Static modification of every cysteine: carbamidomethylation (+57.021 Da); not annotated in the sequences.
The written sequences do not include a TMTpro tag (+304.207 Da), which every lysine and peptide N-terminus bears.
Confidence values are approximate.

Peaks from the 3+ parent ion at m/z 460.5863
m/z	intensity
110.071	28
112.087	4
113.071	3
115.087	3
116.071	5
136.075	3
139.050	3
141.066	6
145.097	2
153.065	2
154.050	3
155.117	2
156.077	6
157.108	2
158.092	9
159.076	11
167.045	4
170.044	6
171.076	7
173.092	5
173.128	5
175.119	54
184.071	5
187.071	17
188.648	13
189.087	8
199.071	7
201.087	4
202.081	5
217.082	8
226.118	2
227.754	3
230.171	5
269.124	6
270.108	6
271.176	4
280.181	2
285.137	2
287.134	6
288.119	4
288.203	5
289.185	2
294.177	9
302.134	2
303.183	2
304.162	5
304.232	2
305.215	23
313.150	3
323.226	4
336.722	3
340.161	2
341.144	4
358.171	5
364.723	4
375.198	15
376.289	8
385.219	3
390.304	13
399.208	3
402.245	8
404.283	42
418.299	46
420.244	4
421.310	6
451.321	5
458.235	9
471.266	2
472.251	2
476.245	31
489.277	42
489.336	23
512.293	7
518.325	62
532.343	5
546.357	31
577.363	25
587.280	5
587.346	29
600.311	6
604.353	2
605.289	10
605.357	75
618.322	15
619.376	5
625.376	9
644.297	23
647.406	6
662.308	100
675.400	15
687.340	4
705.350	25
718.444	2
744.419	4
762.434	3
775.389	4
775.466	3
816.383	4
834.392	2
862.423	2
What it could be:
1. VNSLGETAER | 0.99
PTMs: only the fixed ones
Molecular formula: C51[13C]7H99N15[15N]2O21
Monoisotopic mass: 1378.7377 Da
Intensity explained: 56%
Cleavages seen: 9 of 9
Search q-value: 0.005
Protein match: Spectrin alpha chain, non-erythrocytic 1 (SPTAN1, Q13813)
Measured neutral mass: 1378.737 Da
Marked peaks: 175.119 is y1; 304.162 is y2; 375.198 is y3; 476.245 is y4; 605.289 is y5; 662.308 is y6; 775.389 is y7; 862.423 is y8; 404.283 is b1; 518.325 is b2; 605.357 is b3; 718.444 is b4; 775.466 is b5; 157.108 is y1-H2O; 158.092 is y1-NH3; 287.134 is y2-NH3; 358.171 is y3-NH3; 458.235 is y4-H2O; 587.280 is y5-H2O; 644.297 is y6-H2O; 587.346 is b3-H2O; 376.289 is a1; 577.363 is a3; 145.097 is internal TA-CO; 159.076 is internal GE-CO; 173.092 is internal TA; 184.071 is internal NS-H2O; 187.071 is internal GE; 201.087 is internal AE; 202.081 is internal NS; 270.108 is internal GET-H2O; 288.119 is internal GET; 302.134 is internal ETA; 112.087 is imm R-NH3; 305.215 is intact tag
Further peaks fit a co-eluting peptide: LAGESESNLR, charge 3, m/z 460.59; its peaks: 288.203 is y2; 402.245 is y3; 489.277 is y4; 489.336 is b2; 546.357 is b3; 618.322 is y5; 675.400 is b4; 705.350 is y6; 762.434 is b5; 834.392 is y7

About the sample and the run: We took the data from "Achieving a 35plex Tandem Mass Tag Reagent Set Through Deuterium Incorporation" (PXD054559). Organism of origin: Homo sapiens. Experimental condition: material: cells. For digestion, trypsin was used. Fragmentation technique: HCD.